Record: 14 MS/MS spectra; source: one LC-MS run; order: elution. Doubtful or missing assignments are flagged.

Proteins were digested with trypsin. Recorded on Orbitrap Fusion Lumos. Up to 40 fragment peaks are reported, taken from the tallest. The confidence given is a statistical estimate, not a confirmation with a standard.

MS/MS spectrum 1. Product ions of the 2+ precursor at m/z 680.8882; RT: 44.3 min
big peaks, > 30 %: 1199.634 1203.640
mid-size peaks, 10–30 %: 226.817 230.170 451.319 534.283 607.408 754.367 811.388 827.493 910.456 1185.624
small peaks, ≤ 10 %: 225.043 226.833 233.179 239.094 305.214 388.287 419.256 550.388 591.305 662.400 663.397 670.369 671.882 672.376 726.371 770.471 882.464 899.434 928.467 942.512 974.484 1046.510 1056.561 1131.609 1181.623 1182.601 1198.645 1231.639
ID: (tmtpro)-NDGYGVK(tmtpro) [almost certain]
Mods: a TMTpro tag on the N-terminus and a TMTpro tag on K7
Mass error: -1.8 ppm
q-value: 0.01
Measured neutral mass: 1359.762 Da
Assignments: 305.214: cleaved tag; 419.256: b1; 451.319: y1; 534.283: b2; 550.388: y2; 591.305: b3; 607.408: y3; 671.882: parent-18^2; 672.376: parent-17^2; 726.371: a4; 754.367: b4; 770.471: y4; 811.388: b5; 827.493: y5; 882.464: a6; 910.456: b6; 942.512: y6

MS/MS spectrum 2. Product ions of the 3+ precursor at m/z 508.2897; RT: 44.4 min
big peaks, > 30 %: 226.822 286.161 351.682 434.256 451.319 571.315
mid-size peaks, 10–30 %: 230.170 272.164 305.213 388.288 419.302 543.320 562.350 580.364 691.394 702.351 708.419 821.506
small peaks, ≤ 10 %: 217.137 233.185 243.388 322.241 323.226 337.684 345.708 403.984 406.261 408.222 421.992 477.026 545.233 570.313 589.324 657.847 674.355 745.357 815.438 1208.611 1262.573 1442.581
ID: (tmtpro)-EHMLQQ(deam)K(tmtpro) [almost certain]
Mods: a TMTpro tag on the N-terminus, deamidation on Q6 and a TMTpro tag on K7
Mass error: +0.1 ppm
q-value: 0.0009
Measured neutral mass: 1521.847 Da
Assignments: 286.161: b2^2; 305.213: cleaved tag; 351.682: b3^2; 406.261: a1; 408.222: b4^2; 434.256: b1; 451.319: y1; 543.320: a2; 562.350: y2-18; 571.315: b2; 580.364: y2; 674.355: a3; 691.394: y3-17; 702.351: b3; 708.419: y3; 815.438: b4; 821.506: y4

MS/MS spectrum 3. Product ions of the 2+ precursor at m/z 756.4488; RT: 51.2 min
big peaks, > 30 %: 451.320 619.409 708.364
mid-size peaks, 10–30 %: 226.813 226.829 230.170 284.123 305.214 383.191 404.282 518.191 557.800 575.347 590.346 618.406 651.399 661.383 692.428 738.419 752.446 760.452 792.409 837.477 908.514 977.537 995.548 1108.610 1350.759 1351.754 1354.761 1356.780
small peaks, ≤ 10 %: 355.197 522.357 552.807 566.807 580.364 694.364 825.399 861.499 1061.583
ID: (tmtpro)-VGEAVTAEK(tmtpro) [almost certain]
Mods: a TMTpro tag on the N-terminus and a TMTpro tag on K9
Mass error: -1.4 ppm
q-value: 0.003
Measured neutral mass: 1510.883 Da
Assignments: 305.214: cleaved tag; 404.282: b1; 451.320: y1; 580.364: y2; 590.346: b3; 651.399: y3; 661.383: b4; 752.446: y4; 760.452: b5; 861.499: b6; 1061.583: b8; 1108.610: y8

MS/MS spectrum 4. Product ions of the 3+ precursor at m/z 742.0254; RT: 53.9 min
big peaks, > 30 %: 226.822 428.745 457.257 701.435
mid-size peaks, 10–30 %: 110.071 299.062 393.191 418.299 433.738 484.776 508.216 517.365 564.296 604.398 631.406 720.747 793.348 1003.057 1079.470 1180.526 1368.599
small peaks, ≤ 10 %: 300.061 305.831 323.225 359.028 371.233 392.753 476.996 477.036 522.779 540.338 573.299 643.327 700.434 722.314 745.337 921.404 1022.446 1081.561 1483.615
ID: (tmtpro)-LVSHDGMTGTQAVDDMSR [almost certain]
Mods: a TMTpro tag on the N-terminus
Mass error: -1.8 ppm
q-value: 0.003
Measured neutral mass: 2223.054 Da
Assignments: 110.071: H immonium; 371.233: b4^2; 393.191: y3; 418.299: b1; 428.745: b5^2; 457.257: b6^2; 508.216: y4; 517.365: b2; 522.779: b7^2; 564.296: b8-18^2; 573.299: b8^2; 604.398: b3; 643.327: b10-18^2; 722.314: y6; 793.348: y7; 921.404: y8; 1022.446: y9; 1079.470: y10; 1180.526: y11; 1368.599: y13; 1483.615: y14

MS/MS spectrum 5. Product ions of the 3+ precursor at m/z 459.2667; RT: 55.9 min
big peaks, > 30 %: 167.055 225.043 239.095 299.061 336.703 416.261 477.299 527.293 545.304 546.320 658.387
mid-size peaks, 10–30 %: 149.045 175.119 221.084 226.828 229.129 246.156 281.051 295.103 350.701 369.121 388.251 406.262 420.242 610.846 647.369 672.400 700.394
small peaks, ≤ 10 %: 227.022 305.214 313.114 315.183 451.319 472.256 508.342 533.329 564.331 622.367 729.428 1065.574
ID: (tmtpro)-TAST(-h2o)ALEGIAR [more likely than not]; or (tmtpro)-TAS(-h2o)TALEGIAR [less likely]
The site of the modification is ambiguous.
Measured neutral mass: 1374.778 Da
Assignments (first sequence): 175.119: y1; 229.129: y2-17; 246.156: y2; 305.214: cleaved tag; 406.262: b1; 416.261: y4; 477.299: b2; 527.293: y5-18; 545.304: y5; 546.320: b3-18; 564.331: b3; 647.369: b4; 658.387: y6; 700.394: b5-18; 729.428: y7

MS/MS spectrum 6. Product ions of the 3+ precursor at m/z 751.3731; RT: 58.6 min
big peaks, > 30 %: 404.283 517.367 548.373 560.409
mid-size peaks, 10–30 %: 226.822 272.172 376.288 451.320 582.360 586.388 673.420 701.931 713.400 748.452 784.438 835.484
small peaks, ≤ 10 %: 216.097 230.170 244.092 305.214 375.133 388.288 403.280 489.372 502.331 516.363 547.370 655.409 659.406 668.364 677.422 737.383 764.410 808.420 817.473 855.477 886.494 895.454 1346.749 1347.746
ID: NEMSK(tmtpro)EDMQAAMMK(tmtpro) [almost certain]
Mods: a TMTpro tag on K5 and a TMTpro tag on K14
Mass error: +0.4 ppm
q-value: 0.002
Measured neutral mass: 2251.097 Da
Assignments: 216.097: a2; 244.092: b2; 305.214: cleaved tag; 375.133: b3; 451.320: y1; 582.360: y2; 713.400: y3; 784.438: y4; 855.477: y5

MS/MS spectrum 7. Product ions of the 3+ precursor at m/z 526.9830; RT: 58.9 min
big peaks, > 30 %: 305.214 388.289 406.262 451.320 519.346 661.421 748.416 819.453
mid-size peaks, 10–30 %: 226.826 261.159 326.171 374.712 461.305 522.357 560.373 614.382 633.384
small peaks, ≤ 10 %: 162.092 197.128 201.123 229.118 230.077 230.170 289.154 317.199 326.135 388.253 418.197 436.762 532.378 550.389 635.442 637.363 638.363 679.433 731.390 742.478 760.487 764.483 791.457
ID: (tmtpro)-TLNDAVE(-h2o)VK(tmtpro) [highly likely]
Mods: a TMTpro tag on the N-terminus, dehydration on E7 and a TMTpro tag on K9
Mass error: -0.1 ppm
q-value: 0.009
Measured neutral mass: 1577.927 Da
Assignments: 230.077: internal-ND; 305.214: cleaved tag; 406.262: b1; 451.320: y1; 519.346: b2; 532.378: y2-18; 550.389: y2; 633.384: b3; 661.421: y3; 731.390: b4-17; 742.478: y4-18; 748.416: b4; 760.487: y4; 791.457: a5; 819.453: b5

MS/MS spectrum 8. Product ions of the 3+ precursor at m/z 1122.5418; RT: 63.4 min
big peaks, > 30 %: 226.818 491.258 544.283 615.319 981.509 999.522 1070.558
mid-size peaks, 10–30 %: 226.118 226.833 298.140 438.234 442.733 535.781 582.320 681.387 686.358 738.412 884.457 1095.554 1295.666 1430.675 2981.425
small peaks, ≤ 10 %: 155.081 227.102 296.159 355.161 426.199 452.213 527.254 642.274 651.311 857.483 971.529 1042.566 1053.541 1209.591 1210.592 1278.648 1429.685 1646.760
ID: (tmtpro)-YNVGFNAPGAPEAGATN(deam)GYNNPPTAAPGNTR [more likely than not]; or (tmtpro)-YNVGFNAPGAPEAGATNGYN(deam)NPPTAAPGNTR [less likely]
The site of the modification is ambiguous.
Measured neutral mass: 3364.604 Da
Assignments (first sequence): 155.081: internal-PG; 226.118: internal-APG; 227.102: internal-PE; 296.159: internal-PPT; 298.140: internal-APE; 355.161: internal-GAPE; 426.199: internal-PEAGA; 438.234: internal-PPTAA; 442.733: y9^2; 452.213: internal-PGAPE; 491.258: y10^2; 527.254: y5-17; 544.283: y5; 582.320: b2; 615.319: y6; 681.387: b3; 686.358: y7; 738.412: b4; 884.457: y9; 971.529: a6; 981.509: y10; 999.522: b6; 1042.566: a7; 1070.558: b7; 1095.554: y11; 1209.591: y12; 1210.592: y12 isotope; 1278.648: b10-17; 1295.666: b10; 1429.685: y14

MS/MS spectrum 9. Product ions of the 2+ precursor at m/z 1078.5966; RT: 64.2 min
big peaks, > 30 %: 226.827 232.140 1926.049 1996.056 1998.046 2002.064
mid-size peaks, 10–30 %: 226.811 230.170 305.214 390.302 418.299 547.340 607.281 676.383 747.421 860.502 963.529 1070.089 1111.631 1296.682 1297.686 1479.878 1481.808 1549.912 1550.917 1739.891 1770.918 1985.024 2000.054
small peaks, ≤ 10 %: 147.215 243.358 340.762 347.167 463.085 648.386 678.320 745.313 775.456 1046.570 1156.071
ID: (tmtpro)-IEEALGEK(tmtpro)APYN(deam)GR [almost certain]
Mods: a TMTpro tag on the N-terminus, a TMTpro tag on K8 and deamidation on N12
Mass error: +0.8 ppm
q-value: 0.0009
Measured neutral mass: 2155.179 Da
Assignments: 232.140: y2; 305.214: cleaved tag; 347.167: y3; 390.302: a1; 418.299: b1; 547.340: b2; 607.281: y5; 648.386: a3; 676.383: b3; 678.320: y6; 747.421: b4; 775.456: b9^2; 860.502: b5; 1046.570: b7; 1070.089: parent-17^2; 1296.682: y9; 1297.686: y9 isotope; 1549.912: b9; 1550.917: b9 isotope

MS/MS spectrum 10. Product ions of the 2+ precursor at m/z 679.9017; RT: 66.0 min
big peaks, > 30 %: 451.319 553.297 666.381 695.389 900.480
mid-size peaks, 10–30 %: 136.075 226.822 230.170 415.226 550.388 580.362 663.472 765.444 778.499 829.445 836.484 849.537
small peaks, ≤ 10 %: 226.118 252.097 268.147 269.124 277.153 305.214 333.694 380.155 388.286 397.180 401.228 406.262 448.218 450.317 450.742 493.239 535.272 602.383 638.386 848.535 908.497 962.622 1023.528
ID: NGPQLADLVK(tmtpro) [almost certain]
Mods: a TMTpro tag on K10
Mass error: -0.1 ppm
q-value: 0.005
Measured neutral mass: 1357.789 Da
Assignments: 252.097: b3-17; 269.124: b3; 305.214: cleaved tag; 380.155: b4-17; 397.180: b4; 451.319: y1; 493.239: b5-17; 550.388: y2; 663.472: y3; 778.499: y4; 849.537: y5; 962.622: y6

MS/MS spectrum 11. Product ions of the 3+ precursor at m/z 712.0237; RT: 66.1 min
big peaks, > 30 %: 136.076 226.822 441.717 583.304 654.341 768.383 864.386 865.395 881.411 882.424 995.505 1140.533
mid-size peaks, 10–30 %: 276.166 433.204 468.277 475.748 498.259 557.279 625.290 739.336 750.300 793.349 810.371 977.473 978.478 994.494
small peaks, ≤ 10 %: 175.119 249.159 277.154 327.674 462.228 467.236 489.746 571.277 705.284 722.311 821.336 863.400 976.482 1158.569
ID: no confident match
Measured neutral mass: 2133.049 Da

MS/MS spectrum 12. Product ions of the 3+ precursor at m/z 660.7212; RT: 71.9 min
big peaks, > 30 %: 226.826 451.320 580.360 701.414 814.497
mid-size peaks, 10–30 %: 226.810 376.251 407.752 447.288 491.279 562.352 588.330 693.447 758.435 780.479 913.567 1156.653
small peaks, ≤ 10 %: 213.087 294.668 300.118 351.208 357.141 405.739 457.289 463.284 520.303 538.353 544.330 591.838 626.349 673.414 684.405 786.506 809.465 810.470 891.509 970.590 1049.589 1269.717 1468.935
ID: (tmtpro)-GQ(deam)PILVGTESIEK(tmtpro) [almost certain]
Mods: a TMTpro tag on the N-terminus, deamidation on Q2 and a TMTpro tag on K13
Mass error: -0.9 ppm
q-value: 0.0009
Measured neutral mass: 1979.142 Da
Assignments: 451.320: y1; 463.284: a2; 491.279: b2; 562.352: y2-18; 580.360: y2; 588.330: b3; 693.447: y3; 701.414: b4; 780.479: y4; 786.506: a5; 814.497: b5; 891.509: y5-18; 913.567: b6; 970.590: b7; 1049.589: y7-18

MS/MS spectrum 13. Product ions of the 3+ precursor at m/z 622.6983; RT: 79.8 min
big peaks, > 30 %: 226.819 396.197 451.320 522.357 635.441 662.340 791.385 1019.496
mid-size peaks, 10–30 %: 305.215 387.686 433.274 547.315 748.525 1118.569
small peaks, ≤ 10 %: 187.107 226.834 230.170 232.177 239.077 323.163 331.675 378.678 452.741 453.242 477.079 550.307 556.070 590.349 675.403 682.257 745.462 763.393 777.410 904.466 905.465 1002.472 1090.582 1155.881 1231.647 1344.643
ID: (tmtpro)-QNDQ(deam)IDVLLAK(tmtpro) [almost certain]
Mods: a TMTpro tag on the N-terminus, deamidation on Q4 and a TMTpro tag on K11
Mass error: -1.3 ppm
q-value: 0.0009
Measured neutral mass: 1865.073 Da
Assignments: 305.215: cleaved tag; 433.274: b1; 451.320: y1; 522.357: y2; 547.315: b2; 635.441: y3; 662.340: b3; 748.525: y4; 763.393: a4; 791.385: b4; 904.466: b5; 1002.472: b6-17; 1019.496: b6; 1118.569: b7; 1231.647: b8

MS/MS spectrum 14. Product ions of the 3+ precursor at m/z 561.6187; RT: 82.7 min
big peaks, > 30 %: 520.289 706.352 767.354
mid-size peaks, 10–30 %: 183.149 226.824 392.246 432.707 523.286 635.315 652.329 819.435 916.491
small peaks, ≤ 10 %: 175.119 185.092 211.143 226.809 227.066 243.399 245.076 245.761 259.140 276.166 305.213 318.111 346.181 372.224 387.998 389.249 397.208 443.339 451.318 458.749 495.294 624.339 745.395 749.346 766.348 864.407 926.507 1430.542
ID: (tmtpro)-SMQ(deam)DPIADMLTR [almost certain]
Mods: a TMTpro tag on the N-terminus and deamidation on Q3
Mass error: +0.2 ppm
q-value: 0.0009
Measured neutral mass: 1681.834 Da
Assignments: 175.119: y1; 183.149: internal-PI-28; 211.143: internal-PI; 245.076: internal-Q(deam)D; 259.140: y2-17; 276.166: y2; 305.213: cleaved tag; 318.111: internal-ADM; 346.181: internal-MLT; 372.224: y3-17; 389.249: y3; 392.246: b1; 397.208: internal-DPIA; 458.749: y8^2; 495.294: a2; 520.289: y4; 523.286: b2; 624.339: a3; 635.315: y5; 652.329: b3; 706.352: y6; 749.346: b4-18; 767.354: b4; 819.435: y7; 864.407: b5; 916.491: y8